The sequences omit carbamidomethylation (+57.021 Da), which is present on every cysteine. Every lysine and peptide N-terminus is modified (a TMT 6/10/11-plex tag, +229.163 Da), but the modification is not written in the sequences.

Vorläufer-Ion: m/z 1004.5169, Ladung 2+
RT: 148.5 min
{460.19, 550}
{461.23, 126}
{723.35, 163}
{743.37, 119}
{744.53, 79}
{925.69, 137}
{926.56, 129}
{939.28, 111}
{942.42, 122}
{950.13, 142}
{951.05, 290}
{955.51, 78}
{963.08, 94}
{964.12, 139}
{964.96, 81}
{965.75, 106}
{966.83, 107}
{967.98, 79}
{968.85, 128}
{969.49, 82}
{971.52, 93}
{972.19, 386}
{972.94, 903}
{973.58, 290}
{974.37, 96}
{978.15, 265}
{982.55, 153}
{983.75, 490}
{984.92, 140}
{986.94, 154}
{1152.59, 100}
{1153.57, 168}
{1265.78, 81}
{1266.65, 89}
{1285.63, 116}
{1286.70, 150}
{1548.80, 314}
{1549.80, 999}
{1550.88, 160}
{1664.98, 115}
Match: DDPSVINISDEMSK (confidence 0.90)
Elemental formula: C79[13C]8H144N18[15N]2O31S
Calculated mass: 2007.0236 Da
Mass error: -2.2 ppm
Matched intensity: 21%
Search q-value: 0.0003
Protein: Sodium-driven chloride bicarbonate exchanger (Slc4a10, Q5DTL9)
Precursor neutral mass: 2007.019 Da
Labelled peaks: b2 at 460.19, b2 M+1 at 461.23, y4 at 723.35, b5 at 743.37, y8 at 1152.59, b9-NH3 at 1153.57, y9 at 1265.78, b10 at 1285.63, y12 at 1548.80

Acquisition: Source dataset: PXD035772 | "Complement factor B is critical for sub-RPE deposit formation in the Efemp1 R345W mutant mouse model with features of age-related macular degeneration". This one is from Mus musculus. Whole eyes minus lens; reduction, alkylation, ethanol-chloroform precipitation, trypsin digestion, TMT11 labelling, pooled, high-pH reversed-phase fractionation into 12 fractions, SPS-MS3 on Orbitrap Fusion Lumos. The protein sample was treated with trypsin for digestion. Setup: Orbitrap Fusion Lumos, CID. MS2 resolution: low (0.5 m/z tolerance).